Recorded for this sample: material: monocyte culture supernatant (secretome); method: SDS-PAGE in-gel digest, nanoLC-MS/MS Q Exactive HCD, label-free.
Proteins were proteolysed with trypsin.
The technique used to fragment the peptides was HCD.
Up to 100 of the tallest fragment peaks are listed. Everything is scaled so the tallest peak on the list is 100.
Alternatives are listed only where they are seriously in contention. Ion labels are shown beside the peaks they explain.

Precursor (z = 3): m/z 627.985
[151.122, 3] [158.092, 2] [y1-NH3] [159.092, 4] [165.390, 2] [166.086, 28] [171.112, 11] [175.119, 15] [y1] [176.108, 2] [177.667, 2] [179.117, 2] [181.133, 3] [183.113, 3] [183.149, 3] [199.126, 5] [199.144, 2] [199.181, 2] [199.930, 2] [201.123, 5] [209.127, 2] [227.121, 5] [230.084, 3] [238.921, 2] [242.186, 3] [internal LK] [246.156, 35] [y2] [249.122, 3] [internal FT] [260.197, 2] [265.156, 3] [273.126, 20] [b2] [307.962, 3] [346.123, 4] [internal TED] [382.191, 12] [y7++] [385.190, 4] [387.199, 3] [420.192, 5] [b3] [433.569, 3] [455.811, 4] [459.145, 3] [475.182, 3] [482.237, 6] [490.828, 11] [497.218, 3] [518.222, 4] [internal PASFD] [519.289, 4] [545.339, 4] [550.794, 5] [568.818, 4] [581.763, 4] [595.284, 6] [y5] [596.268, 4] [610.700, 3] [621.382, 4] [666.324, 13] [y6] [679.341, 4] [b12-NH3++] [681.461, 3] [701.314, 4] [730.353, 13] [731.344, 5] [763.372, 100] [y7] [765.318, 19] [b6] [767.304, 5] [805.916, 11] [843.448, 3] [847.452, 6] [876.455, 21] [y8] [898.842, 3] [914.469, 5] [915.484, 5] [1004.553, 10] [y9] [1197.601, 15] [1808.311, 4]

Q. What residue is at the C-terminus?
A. Arginine (R).

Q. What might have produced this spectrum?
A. (+42.01)-VMFTEDLKLPASFDAR
How sure: secure
Not ruled out: none in contention

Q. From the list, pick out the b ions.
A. b2, b3 and b6.

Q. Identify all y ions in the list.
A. y1, y2, y5, y6, y7, y8 and y9.

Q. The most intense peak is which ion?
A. The annotation at m/z 763.372 is y7, which stands for the last 7 residues (PASFDAR), charge 1+.

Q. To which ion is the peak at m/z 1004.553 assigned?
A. Peak m/z 1004.553 -> y9: the last 9 residues (KLPASFDAR), charge 1+.